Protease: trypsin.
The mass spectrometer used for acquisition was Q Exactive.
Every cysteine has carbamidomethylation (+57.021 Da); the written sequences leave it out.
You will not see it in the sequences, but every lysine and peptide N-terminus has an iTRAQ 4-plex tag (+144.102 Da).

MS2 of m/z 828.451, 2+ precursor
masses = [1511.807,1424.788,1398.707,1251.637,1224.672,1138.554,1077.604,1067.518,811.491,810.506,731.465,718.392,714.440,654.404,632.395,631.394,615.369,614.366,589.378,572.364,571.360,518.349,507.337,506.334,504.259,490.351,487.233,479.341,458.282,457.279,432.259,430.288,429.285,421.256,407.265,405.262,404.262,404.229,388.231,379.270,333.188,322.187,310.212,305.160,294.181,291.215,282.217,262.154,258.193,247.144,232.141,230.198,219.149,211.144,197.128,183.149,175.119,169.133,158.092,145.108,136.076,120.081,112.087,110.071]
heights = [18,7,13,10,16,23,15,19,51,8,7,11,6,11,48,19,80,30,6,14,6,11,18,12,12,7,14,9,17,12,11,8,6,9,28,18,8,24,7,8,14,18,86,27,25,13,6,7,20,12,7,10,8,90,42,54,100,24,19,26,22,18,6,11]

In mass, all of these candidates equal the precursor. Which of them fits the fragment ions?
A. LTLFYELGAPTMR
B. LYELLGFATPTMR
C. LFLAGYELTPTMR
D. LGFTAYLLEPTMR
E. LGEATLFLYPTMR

Final answer: C, LFLAGYELTPTMR. b and y ions with a match: 4 for A, 5 for B, 11 for C, 4 for D and 4 for E.

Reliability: 0.99
Peaks accounted for: 112.087: R-NH3 immonium, 120.081: F immonium, 136.076: Y immonium, 145.108: intact tag, 158.092: y1-NH3, 175.119: y1, 230.198: a1, 258.193: b1, 405.262: b2, 487.233: y4-NH3, 490.351: a3, 504.259: y4, 518.349: b3, 589.378: b4, 718.392: y6, 1067.518: y9, 1138.554: y10, 1251.637: y11, 1398.707: y12